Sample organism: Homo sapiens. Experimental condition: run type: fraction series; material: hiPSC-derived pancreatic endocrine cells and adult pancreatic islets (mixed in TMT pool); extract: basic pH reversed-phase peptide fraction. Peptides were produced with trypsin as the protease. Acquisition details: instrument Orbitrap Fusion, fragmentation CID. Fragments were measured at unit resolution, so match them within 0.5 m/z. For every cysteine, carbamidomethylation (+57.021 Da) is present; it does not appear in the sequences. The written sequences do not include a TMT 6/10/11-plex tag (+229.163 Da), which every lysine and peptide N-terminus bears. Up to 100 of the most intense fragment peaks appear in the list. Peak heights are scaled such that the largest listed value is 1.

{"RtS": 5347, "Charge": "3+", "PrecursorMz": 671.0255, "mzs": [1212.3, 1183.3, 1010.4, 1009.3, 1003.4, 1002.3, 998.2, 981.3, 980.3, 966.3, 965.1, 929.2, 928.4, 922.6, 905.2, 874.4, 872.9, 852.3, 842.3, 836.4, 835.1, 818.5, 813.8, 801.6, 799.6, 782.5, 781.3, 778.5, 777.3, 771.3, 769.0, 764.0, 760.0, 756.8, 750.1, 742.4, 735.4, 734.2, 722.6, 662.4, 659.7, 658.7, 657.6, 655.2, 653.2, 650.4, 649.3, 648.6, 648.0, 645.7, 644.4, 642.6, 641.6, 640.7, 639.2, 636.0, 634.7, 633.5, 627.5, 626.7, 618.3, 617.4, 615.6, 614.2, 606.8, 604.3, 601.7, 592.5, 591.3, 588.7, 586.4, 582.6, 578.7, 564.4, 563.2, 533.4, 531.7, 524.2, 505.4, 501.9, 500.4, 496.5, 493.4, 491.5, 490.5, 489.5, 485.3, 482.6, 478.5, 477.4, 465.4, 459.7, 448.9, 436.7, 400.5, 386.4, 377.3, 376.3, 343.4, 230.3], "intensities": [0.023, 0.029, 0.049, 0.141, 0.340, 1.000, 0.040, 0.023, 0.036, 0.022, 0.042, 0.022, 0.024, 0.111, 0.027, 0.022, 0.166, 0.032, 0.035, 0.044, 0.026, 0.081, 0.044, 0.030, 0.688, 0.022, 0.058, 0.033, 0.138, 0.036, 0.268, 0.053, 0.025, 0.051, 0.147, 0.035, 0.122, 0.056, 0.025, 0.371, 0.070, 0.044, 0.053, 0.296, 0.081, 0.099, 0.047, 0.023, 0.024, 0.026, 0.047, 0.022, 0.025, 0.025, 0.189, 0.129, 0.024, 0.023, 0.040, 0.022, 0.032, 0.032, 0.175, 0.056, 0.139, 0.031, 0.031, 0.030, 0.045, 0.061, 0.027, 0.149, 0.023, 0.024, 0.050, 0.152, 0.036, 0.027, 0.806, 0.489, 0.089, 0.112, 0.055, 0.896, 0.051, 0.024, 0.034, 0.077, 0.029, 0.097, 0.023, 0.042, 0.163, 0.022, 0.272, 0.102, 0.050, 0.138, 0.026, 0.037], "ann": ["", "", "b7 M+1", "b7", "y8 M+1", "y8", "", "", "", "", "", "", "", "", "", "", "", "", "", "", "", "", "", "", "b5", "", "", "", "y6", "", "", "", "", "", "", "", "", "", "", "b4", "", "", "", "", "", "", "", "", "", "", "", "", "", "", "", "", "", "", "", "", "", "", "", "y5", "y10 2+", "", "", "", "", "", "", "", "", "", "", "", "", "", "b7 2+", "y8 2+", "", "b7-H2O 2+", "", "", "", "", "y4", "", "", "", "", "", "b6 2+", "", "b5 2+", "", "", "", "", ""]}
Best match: IFGDHPIPQYEVNPR
Probability: 99%
Could also be: none
Modifications: only the fixed ones | Molecular formula: C90[13C]4H140N23[15N]O25 | Cleavages seen: 7 of 14 | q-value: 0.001 | Neutral mass: 2010.055 Da